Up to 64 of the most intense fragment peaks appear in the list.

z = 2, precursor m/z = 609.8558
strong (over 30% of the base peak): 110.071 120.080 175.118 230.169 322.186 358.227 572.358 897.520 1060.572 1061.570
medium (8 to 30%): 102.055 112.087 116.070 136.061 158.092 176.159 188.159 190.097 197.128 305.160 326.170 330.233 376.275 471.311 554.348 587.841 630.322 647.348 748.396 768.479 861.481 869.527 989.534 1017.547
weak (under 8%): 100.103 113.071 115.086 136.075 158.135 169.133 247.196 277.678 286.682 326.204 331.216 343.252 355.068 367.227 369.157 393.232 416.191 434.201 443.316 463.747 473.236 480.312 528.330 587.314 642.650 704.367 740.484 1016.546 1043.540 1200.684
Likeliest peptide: [+229.1629]-QLTPVEFR, secure, 99%
Modified residues: a TMT 6/10/11-plex tag on the N-terminus
Elemental formula: C53[13C]4H92N13[15N]O15
Calculated monoisotopic mass: 1217.6971 Da
Precursor error: -0.1 ppm
Bond coverage: 6 of 7
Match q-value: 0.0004
Organism: Nematostella vectensis
Observed mass: 1217.697 Da
Fragment matches:
175.118: y1
322.186: y2
647.348: y5
748.396: y6
861.481: y7
358.227: b1
471.311: b2
572.358: b3
768.479: b5
897.520: b6
158.092: y1-NH3
305.160: y2-NH3
434.201: y3-NH3
630.322: y5-NH3
554.348: b3-H2O
330.233: a1
443.316: a2
740.484: a5
869.527: a6
169.133: int(PV-CO)
197.128: int(PV)
326.170: int(PVE)
473.236: int(PVEF)
102.055: Imm-E
112.087: Imm-R-NH3
120.080: Imm-F
230.169: whole tag

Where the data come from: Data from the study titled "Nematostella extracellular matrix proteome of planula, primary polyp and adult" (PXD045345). The sample derives from Nematostella vectensis. Conditions of this sample: material: decellularized mesoglea (extracellular matrix). Protein digestion was performed with trypsin. MS/MS acquired on Q Exactive.